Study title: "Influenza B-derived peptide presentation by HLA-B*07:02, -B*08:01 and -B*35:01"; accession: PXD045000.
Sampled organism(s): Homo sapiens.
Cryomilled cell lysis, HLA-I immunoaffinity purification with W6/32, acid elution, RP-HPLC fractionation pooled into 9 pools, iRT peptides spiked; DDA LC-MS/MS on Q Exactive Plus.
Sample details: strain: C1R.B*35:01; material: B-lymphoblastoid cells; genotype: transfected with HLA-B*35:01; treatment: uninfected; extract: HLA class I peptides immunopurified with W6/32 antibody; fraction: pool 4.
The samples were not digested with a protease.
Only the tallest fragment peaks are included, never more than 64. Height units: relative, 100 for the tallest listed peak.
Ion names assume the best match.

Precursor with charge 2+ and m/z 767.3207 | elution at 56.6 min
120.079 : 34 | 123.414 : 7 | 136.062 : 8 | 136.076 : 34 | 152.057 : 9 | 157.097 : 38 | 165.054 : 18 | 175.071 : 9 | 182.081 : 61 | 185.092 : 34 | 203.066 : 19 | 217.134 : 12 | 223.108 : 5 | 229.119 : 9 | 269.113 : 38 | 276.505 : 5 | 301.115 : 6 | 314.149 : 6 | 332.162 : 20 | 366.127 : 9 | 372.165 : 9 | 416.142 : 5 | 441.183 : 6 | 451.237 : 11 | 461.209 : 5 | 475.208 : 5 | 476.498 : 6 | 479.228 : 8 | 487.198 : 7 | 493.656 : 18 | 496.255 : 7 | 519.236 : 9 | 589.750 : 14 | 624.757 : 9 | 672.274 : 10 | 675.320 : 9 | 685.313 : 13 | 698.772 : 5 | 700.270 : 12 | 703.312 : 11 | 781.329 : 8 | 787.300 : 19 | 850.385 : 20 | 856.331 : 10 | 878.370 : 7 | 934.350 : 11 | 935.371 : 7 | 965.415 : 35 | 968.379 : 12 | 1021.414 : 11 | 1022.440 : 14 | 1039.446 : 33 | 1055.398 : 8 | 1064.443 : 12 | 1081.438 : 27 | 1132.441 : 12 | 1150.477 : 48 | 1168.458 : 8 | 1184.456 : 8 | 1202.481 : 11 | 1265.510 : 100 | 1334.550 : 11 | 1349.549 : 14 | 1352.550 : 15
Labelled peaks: imm. F = 120.079, imm. Y = 136.076, a2 = 157.097, int. DS-CO = 175.071, y1 = 182.081, b2 = 185.092, int. DS = 203.066, y2 = 269.113, int. DGQ = 301.115, b3-H2O = 314.149, b3 = 332.162, y3-H2O = 366.127, int. FSH = 372.165, int. DGQD = 416.142, a4 = 451.237, b4-H2O = 461.209, b4 = 479.228, int. FFSH = 519.236, b11-NH3++ = 624.757, a6 = 675.320, b6-H2O = 685.313, b6 = 703.312, b7 = 850.385, b8 = 965.415, y8 = 968.379, b9 = 1022.440, y9 = 1055.398, b10 = 1150.477, y10-H2O = 1184.456, y10 = 1202.481, b11 = 1265.510, b12-H2O = 1334.550, y11 = 1349.549, b12 = 1352.550
Hits:
#1 SPFFSHFDGQDSY (secure, 99%)
Monoisotopic mass: 1532.6208 Da
Precursor mass error: +3.9 ppm
Share of listed intensity explained: 68%
Backbone bonds with an ion: 11 of 12
Source protein: Mitogen-activated protein kinase kinase kinase 20 (MAP3K20, Q9NYL2)
Precursor neutral mass: 1532.627 Da
Order taken from the database: S1-P2